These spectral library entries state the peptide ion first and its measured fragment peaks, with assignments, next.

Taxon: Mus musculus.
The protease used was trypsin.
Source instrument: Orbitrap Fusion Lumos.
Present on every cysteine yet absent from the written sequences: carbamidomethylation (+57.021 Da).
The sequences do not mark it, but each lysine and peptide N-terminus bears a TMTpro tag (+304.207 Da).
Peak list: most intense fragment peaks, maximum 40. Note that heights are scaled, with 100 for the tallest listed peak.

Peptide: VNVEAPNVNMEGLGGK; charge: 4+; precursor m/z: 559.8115
120.081 7
136.075 9
183.113 14
212.103 26 PN internal
227.102 8
230.170 14
285.134 19
305.214 25 cleaved tag
311.171 11 PNV internal
323.225 12
388.289 15
400.161 8
404.282 22 b(1)
412.745 8
418.298 21
425.214 12 PNVN internal
451.320 91 y(1)
508.341 34 y(2)
518.325 77 b(2)
531.381 19
550.388 29
565.362 100 y(3)
573.332 8
589.399 16 a(3)
598.388 17
602.419 14
617.394 46 b(3)
663.472 8
671.441 14
672.444 14
679.405 8
689.451 23
735.467 19 y(5)
746.436 54 b(4)
776.457 27
817.473 57 b(5)
824.482 11
1048.546 11
1203.630 12
1332.675 30
Confidence: 0.99

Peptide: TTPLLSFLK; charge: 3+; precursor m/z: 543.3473
120.081 52 imm(F)
172.060 4
183.113 5 LS-H2O internal
183.149 7 PL-CO internal
201.123 4 LS internal
207.113 15 SF-CO internal
211.144 5 PL internal
230.170 10
233.165 6
235.107 6 SF internal
245.095 15
259.092 4
300.137 10
301.141 12
305.214 9 cleaved tag
393.249 4
418.298 6
450.317 5
451.320 100 y(1)
463.283 5
489.299 26 b(2)-H2O
507.309 71 b(2)
534.321 7
560.337 5
564.403 65 y(2)
574.388 4
576.367 8 a(3)
586.351 14 b(3)-H2O
604.362 17 b(3)
618.377 6
634.373 9
689.451 21 a(4)
711.472 15 y(3)
716.444 5
717.446 93 b(4)
798.503 19 y(4)
811.516 15
830.529 12 b(5)
899.551 39 b(6)-H2O
917.561 10 b(6)
Confidence: 0.99

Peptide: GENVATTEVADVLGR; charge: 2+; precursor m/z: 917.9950
110.071 30
136.075 19
157.097 21
159.091 38
169.133 14
175.119 37 y(1)
181.580 16
185.092 29
187.107 11
197.128 13
213.087 16
230.170 42
285.086 14
286.139 13
302.113 14
305.214 41 cleaved tag
323.225 35
345.224 12 y(3)
372.186 11
381.213 13
389.145 12
406.261 16
444.292 85 y(4)
451.320 80
490.809 14
605.320 13 b(3)
614.383 17
671.404 50
676.394 11 a(4)
704.388 13 b(4)
729.425 20 y(7)
762.468 19
775.427 13 b(5)
784.488 42
980.608 29
1132.603 13
1345.703 11
1676.838 13
1679.858 100
1834.981 22 p
Confidence: 0.99